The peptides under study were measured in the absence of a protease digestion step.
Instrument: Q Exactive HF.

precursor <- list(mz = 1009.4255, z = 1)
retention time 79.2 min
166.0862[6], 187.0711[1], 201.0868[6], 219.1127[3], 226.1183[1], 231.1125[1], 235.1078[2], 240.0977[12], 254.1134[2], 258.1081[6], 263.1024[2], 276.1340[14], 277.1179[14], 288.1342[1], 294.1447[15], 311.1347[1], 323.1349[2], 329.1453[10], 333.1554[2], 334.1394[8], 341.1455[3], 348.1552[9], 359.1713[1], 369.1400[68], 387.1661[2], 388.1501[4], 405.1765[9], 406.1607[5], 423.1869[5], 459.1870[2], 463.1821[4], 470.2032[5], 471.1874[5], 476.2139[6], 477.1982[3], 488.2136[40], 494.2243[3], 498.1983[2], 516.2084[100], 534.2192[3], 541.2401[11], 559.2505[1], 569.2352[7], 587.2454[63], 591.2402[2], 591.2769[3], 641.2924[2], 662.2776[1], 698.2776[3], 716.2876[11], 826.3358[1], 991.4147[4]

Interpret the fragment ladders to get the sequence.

Given a precursor m/z of 1009.4255 and a charge of 1+, the neutral mass equals 1008.418 Da.

y series (read from the C-terminus; start 19.018, water plus a proton):
y1 166.0862: +147.0684 = F
y2 294.1447: +128.0585 = Q
y3 423.1869: +129.0422 = E
y4 494.2243: +71.0374 = A
y5 641.2924: +147.0681 = F
Taking the last y ion from MH+ leaves 368.13 = a gap, left open

With a proton (1.007) as the starting point, the b ladder from the N-terminus reads:
b 254.1134: +253.1061 = a gap, left open
b 369.1400: +115.0266 = D
b 516.2084: +147.0684 = F
b 587.2454: +71.0370 = A
b 716.2876: +129.0422 = E
The gap from the last b ion to the whole peptide (MH+, less water) is 275.13, which corresponds to a mass that would fit F + Q, or K + M(+15.99)

From these steps alone: [253.1061 Da]DFAEQF.

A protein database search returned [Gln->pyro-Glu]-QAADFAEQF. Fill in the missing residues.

253.1061 = [Gln->pyro-Glu]-QAA (calculated 253.106)
Whole peptide: calculated 1008.419 Da, measured 1008.418.

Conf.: confident
Marked peaks: 516.2084 -> b5; 369.1400 -> b4; 587.2454 -> b6; 488.2136 -> a5; 294.1447 -> y2; 276.1340 -> y2-H2O; 240.0977 -> int(EQ-H2O); 716.2876 -> b7; 329.1453 -> int(AEQ); 348.1552 -> int(FAE); 405.1765 -> y3-H2O; 334.1394 -> int(ADF); 569.2352 -> b6-H2O; 476.2139 -> y4-H2O; 166.0862 -> y1; 258.1081 -> int(EQ); 201.0868 -> int(AE); 423.1869 -> y3; 463.1821 -> int(DFAE); 991.4147 -> precursor-H2O; 219.1127 -> int(FA); 494.2243 -> y4; 698.2776 -> b7-H2O; 477.1982 -> y4-NH3; 341.1455 -> a4; 498.1983 -> b5-H2O; 254.1134 -> b3; 235.1078 -> int(DF-CO); 641.2924 -> y5; 263.1024 -> int(DF); 311.1347 -> int(AEQ-H2O); 559.2505 -> a6; 826.3358 -> b8-H2O; 226.1183 -> a3; 187.0711 -> int(AD)